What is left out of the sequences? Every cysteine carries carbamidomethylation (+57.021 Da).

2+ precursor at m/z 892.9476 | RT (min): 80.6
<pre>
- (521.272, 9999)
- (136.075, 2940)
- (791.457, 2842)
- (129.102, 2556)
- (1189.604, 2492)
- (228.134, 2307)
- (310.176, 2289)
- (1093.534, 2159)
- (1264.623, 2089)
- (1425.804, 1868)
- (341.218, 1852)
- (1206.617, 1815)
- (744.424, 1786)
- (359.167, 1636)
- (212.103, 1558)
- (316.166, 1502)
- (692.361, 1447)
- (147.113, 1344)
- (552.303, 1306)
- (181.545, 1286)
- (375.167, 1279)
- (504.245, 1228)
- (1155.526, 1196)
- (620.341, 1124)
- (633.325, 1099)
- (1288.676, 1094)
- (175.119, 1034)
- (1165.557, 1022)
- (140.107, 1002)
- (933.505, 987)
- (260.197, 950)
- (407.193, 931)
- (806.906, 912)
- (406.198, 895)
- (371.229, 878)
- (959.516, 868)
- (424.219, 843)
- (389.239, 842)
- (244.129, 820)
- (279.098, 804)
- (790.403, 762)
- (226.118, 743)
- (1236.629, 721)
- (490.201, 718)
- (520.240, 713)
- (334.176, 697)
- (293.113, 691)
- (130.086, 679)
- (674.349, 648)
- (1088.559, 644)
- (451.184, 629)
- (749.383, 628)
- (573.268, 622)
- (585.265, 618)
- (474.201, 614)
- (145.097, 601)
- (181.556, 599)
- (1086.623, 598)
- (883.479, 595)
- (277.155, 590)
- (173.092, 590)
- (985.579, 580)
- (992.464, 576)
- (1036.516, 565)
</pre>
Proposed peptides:
1. ATYDKLCK(prop)EVPNYK (strong)
Mods: propionylation on K8
Elemental formula: C80H125N19O25S
Theoretical neutral mass: 1783.8815 Da
Precursor error: -0.5 ppm
Share of listed intensity explained: 54%
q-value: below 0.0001
Order not shown by the fragments: A1-T2, Y3-D4
Peak labels:
129.102 y1-H2O
130.086 y1-NH3
136.075 Y immonium
145.097 a2
147.113 y1
173.092 b2
212.103 PN internal
244.129 DK internal
279.098 YD internal
310.176 y2
375.167 PNY internal
407.193 y3-NH3
424.219 y3
451.184 b4
474.201 CK(prop)E internal
504.245 y4-NH3
521.272 y4
573.268 CK(prop)EV internal
620.341 y5
674.349 b6-H2O
692.361 b6
749.383 y6
806.906 y12++
933.505 y7
1036.516 b8
1093.534 y8
1165.557 b9
1206.617 y9
1236.629 a10
1264.623 b10

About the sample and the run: Species listed for the study: Escherichia coli and Homo sapiens. The study tests whether pre-fixing cells with 4% formaldehyde, optionally followed by Triton X-100 permeabilization, preserves cell structure and improves in situ protein labeling and crosslinking for crosslinking mass spectrometry. These runs are monovalent NHS-ester labeling experiments in A549 lung carcinoma cells, comparing live cells with formaldehyde-fixed and fixed plus permeabilized cells, to measure the percent of the proteome labeled. Experimental condition: strain: A549; material: cells; treatment: no fixation; dose: 1 mM labeling reagent; time: 30 min labeling; medium: Ham's F-12K with 10% FBS. Digestion: trypsin. Run on Orbitrap Eclipse, fragmented with HCD.